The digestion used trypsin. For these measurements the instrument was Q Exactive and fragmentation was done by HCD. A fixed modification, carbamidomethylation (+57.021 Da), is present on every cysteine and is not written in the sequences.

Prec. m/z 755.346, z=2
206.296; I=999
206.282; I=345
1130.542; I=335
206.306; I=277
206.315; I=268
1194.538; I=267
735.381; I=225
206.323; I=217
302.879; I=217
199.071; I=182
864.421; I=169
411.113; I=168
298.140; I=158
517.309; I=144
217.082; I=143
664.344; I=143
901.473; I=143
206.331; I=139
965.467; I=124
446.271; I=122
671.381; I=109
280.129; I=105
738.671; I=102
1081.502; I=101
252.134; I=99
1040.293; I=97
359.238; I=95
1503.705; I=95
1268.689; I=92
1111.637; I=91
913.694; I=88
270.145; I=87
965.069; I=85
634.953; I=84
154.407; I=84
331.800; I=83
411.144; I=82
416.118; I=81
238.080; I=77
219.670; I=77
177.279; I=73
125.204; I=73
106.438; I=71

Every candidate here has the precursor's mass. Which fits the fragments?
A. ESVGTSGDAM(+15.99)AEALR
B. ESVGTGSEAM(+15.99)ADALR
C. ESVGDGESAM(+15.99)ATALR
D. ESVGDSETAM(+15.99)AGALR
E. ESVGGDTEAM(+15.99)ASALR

Answer: E
The matched b and y ions number 3 for A, 3 for B, 4 for C, 3 for D and 9 for E.

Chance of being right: 0.99
Ions assigned:
y12-CH4SO 1130.542
y12 1194.538
y7 735.381
b2-H2O 199.071
y8 864.421
b3-H2O 298.140
y5 517.309
b2 217.082
y6 664.344
y9-CH4SO 901.473
y9 965.467
y4 446.271
y7-CH4SO 671.381
y3 359.238